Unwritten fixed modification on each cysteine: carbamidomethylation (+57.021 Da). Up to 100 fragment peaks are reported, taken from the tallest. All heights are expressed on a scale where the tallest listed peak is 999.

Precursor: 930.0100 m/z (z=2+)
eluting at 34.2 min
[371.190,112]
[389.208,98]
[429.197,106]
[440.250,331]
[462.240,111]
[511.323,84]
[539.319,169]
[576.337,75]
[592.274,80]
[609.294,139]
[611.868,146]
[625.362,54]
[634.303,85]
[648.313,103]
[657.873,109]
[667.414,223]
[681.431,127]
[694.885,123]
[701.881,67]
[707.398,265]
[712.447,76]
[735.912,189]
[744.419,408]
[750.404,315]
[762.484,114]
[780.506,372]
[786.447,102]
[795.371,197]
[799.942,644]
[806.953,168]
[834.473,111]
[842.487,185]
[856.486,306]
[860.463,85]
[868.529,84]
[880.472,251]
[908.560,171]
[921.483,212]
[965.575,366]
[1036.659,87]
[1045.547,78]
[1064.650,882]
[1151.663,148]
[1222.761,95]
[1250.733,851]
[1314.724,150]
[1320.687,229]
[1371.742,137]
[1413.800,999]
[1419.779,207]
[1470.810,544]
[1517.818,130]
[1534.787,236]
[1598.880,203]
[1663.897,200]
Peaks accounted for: y3 +QLE 389.208; y5 +YG 609.294; y6 +W 795.371; y11 1320.687; y12 +V 1419.779; y13 +D 1534.787; y15++ +PK 880.472; b4 440.250; b5 +V 539.319; b6 +K 667.414; b7 +I 780.506; b8 +Q 908.560; b9 +G 965.575; b10 +V 1064.650; b11 +W 1250.733; b12 +Y 1413.800; b12++ 707.398; b13 +G 1470.810; b13++ 735.912; b14 +Q 1598.880; b14++ 799.942; b15++ +L 856.486; y3-H2O 371.190; y4-NH3 429.197; y12-NH3++ 701.881; b7-H2O 762.484; a5 511.323; a10 1036.659; precursor-NH3++ 921.483; int. YGQL 462.240; int. PKDVKI 681.431
Suggested sequence: VPKDVKIQGVWYGQLE [tentative]; alternatively VPKDVKIQGVWYGQIE [tentative]
The sequence fits with Ile and with Leu.
Neutral mass: 1858.005 Da

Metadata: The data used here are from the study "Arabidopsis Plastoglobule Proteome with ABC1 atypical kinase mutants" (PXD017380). Species: Arabidopsis thaliana. Recorded for this sample: strain: Col-0; time: 2.5 weeks growth; medium: soil, 16 hour photoperiod. The protease here was trypsin. MS instrument: Q Exactive.